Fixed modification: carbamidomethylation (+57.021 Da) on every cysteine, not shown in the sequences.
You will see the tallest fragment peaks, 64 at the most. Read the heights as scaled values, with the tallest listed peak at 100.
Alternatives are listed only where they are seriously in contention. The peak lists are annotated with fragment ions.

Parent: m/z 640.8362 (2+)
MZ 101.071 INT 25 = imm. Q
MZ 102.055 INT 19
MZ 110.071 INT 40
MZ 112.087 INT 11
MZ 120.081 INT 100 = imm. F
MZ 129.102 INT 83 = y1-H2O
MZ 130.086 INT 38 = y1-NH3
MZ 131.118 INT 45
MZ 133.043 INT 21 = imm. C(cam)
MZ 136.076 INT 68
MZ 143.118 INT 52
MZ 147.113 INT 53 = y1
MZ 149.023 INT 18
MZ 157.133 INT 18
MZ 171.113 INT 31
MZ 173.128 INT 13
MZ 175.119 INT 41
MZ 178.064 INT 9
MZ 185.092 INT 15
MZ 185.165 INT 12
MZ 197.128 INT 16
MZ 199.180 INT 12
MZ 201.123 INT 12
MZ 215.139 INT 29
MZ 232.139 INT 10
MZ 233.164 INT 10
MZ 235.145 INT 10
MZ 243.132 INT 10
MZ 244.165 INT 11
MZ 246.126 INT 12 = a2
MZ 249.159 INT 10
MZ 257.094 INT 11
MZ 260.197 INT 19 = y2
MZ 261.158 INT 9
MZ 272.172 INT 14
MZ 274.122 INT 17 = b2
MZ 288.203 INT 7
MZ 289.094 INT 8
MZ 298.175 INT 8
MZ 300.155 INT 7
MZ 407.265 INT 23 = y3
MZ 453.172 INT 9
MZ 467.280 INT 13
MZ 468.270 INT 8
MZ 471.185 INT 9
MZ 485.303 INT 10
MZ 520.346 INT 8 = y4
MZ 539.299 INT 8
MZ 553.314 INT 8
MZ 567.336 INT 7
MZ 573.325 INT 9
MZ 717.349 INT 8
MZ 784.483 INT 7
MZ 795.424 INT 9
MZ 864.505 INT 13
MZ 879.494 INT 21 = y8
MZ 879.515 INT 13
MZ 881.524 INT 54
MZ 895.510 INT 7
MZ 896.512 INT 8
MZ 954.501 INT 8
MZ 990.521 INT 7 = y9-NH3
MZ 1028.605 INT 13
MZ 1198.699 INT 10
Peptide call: LCQSNSAIFLK - 99%
PTMs: only the fixed ones
Calculated mass: 1279.6595 Da
Share of listed intensity explained: 34%
Order not shown by the fragments: L1-C2, S4-A7

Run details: The sample was taken from Schistosoma mansoni. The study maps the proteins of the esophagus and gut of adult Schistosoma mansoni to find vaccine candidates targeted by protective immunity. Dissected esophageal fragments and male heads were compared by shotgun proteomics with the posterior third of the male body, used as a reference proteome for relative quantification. The sample: material: male posterior third (back end); time: adult, 45 days after mouse infection; sex: male. Digestion: trypsin.